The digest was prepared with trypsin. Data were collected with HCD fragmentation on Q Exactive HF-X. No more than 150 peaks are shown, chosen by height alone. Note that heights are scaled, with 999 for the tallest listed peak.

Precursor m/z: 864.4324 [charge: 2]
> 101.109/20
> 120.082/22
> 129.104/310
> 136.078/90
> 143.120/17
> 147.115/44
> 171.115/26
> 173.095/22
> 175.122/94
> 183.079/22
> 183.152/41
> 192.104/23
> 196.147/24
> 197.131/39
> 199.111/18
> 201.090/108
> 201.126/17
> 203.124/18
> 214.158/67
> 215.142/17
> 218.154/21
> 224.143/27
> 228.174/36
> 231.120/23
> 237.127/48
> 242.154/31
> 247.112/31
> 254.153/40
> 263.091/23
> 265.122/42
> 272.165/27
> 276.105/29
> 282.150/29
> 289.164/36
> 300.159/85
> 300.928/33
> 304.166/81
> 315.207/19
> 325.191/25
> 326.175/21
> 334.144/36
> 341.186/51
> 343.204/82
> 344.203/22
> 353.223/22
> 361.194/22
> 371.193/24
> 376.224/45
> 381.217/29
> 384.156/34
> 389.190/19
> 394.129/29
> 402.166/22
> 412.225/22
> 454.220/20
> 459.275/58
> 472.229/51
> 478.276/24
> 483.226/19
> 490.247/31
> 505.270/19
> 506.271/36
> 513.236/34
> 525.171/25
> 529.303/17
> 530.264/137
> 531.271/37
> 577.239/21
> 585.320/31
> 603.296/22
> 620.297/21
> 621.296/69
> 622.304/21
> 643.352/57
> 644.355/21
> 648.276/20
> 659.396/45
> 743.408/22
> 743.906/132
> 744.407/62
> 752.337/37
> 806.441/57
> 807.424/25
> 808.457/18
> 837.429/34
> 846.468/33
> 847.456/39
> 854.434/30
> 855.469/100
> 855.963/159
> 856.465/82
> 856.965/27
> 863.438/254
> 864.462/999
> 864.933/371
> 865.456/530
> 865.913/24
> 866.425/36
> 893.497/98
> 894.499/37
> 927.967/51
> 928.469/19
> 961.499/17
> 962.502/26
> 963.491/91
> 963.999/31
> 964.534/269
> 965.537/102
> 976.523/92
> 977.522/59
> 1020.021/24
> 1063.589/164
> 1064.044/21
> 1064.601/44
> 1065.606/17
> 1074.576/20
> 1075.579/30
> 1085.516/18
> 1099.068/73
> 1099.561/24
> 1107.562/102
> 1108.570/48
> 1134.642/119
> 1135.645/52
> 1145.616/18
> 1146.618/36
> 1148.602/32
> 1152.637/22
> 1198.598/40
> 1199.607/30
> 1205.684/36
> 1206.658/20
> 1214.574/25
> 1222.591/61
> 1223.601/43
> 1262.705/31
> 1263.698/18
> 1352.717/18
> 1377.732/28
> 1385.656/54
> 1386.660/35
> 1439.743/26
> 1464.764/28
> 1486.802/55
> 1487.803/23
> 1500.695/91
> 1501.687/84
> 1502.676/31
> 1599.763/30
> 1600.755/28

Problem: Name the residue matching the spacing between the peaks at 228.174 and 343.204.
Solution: Between the peaks lies a gap of 115.030, matching aspartate (D), for which the residue mass is 115.027.

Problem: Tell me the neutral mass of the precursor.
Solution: Using (m/z − 1.00728) × 2, the mass is 1726.850 Da.

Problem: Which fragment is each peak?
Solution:
| m/z | ion |
|---|---|
| 175.122 | y1 |
| 304.166 | y2 |
| 530.264 | y4 |
| 643.352 | y5 |
| 976.523 | y8 |
| 1107.562 | y9 |
| 1222.591 | y10 |
| 1385.656 | y11 |
| 1500.695 | y12 |
| 1599.763 | y13 |
| 228.174 | b2 |
| 343.204 | b3 |
| 506.271 | b4 |
| 621.296 | b5 |
| 752.337 | b6 |
| 1085.516 | b9 |
| 1198.598 | b10 |
| 513.236 | y4-NH3 |
| 325.191 | b3-H2O |
| 326.175 | b3-NH3 |
| 101.109 | a1 |
| 315.207 | a3 |
| 478.276 | a4 |
| 394.129 | internal DYD |
| 525.171 | internal DYDM |
| 136.078 | Y immonium |
| 531.271 | y4 13C |
| 622.304 | b5 13C |
| 644.355 | y5 13C |
| 977.522 | y8 13C |
| 1108.570 | y9 13C |
| 1199.607 | b10 13C |
| 1223.601 | y10 13C |
| 1386.660 | y11 13C |
| 1501.687 | y12 13C |
| 1600.755 | y13 13C |

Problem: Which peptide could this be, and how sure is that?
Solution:
* KVDYDMIGYLPEER (99%)

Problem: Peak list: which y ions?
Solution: y1, y2, y4, y5, y8, y9, y10, y11, y12 and y13.

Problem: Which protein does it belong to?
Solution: Sodium ABC transporter ATP-binding protein (CKN69_12965, A0A2R8A1R8, Carnobacterium divergens), residues 67 to 80 (not unique: other genes encoding it, 1).

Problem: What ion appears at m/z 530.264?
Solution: m/z 530.264 = y4; the last 4 residues (PEER), charge 1+.